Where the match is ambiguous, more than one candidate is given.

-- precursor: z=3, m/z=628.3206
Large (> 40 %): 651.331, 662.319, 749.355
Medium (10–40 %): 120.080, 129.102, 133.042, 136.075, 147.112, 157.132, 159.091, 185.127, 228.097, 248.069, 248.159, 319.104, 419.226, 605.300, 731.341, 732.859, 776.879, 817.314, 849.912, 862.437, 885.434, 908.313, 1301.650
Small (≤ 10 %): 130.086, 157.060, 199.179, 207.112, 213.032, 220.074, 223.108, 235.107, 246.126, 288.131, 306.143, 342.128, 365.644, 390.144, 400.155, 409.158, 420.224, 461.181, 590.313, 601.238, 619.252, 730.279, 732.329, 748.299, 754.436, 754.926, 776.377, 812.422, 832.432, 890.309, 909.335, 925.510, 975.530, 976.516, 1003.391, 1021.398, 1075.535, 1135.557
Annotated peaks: {"y1 +K": 147.11, "y5": 590.31, "y7 +LE": 832.43, "y11": 1301.65, "y11 2+": 651.33, "y12 2+ +Y": 732.86, "y13 2+ +S": 776.38, "y14 2+ +F": 849.91, "y15 2+ +A": 885.43, "b2 +IA": 185.13, "b4 +FS": 419.23, "y1-H2O": 129.10, "y1-NH3": 130.09, "a2": 157.13, "internal AFS-H2O": 288.13, "internal AFS": 306.14, "internal PED": 342.13, "immonium F": 120.08, "immonium Y": 136.08, "y13 2+ isotope": 776.88}
Possible identities:
#1 IAFSYPEDKLESLQDK (confidence 99%)
Chemical formula: C85H131N19O29
Matched intensity: 39%
Bonds covered: 8 of 15
Protein match: Glyoxalase 1 (glod-4, Q09253)
Species: Caenorhabditis elegans
Neutral mass: 1881.940 Da

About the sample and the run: The sample analysed here came from Caenorhabditis elegans. Sample conditions: material: embryos; treatment: heat stress (26 °C); extract: GFP-Trap immunoprecipitation. Digestion protease: trypsin. Fragmentation was carried out by HCD, with Orbitrap Exploris 480 as the instrument.